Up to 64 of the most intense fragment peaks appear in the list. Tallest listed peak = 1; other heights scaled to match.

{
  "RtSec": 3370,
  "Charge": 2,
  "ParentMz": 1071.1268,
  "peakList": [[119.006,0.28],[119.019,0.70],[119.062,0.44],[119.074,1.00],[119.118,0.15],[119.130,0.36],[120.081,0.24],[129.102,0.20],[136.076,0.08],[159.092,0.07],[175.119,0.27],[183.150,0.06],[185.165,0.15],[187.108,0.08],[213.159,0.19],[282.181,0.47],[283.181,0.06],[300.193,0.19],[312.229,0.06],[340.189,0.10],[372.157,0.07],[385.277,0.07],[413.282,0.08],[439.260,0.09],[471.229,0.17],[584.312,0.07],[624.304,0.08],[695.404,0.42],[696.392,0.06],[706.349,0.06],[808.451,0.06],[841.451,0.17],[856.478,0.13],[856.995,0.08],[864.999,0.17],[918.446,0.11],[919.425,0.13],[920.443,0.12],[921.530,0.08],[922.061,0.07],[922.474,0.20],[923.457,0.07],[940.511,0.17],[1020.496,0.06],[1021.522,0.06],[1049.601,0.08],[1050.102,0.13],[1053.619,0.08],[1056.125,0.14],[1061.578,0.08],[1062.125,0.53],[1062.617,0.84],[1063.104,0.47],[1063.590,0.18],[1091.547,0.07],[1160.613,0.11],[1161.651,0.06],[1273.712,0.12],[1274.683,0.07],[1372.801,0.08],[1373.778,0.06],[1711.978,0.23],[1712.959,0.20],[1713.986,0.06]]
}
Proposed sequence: VSILPLEVIVRNIAAGSFSR - fairly confident
Mods: none; Mass error: +1.0 ppm; Backbone bonds with an ion: 7 of 19; Protein match: Phosphoribosylaminoimidazole-succinocarboxamide synthase (purC, B2UP00); Residues: 81-100; Taxon: Akkermansia muciniphila
Assignments: 120.08: imm(F), 175.12: y(1), 187.11: b(2), 282.18: b(3)-H2O, 300.19: b(3), 312.23: internal VIV, 340.19: internal PLE, 413.28: b(4), 624.30: y(6), 695.40: y(13)++, 856.48: y(16)-NH3++, 865.00: y(16)++, 921.53: y(17)++, 922.47: y(9), 1062.13: p-H2O++, 1062.62: p-NH3++, 1160.61: y(11)-NH3, 1273.71: y(12)-NH3, 1711.98: y(16)-NH3

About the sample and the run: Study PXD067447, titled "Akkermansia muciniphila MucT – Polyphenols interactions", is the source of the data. The sample material stems from Akkermansia muciniphila ATCC BAA-835. Digestion enzyme: trypsin. Fragmentation by HCD; spectra measured on Orbitrap Exploris 480.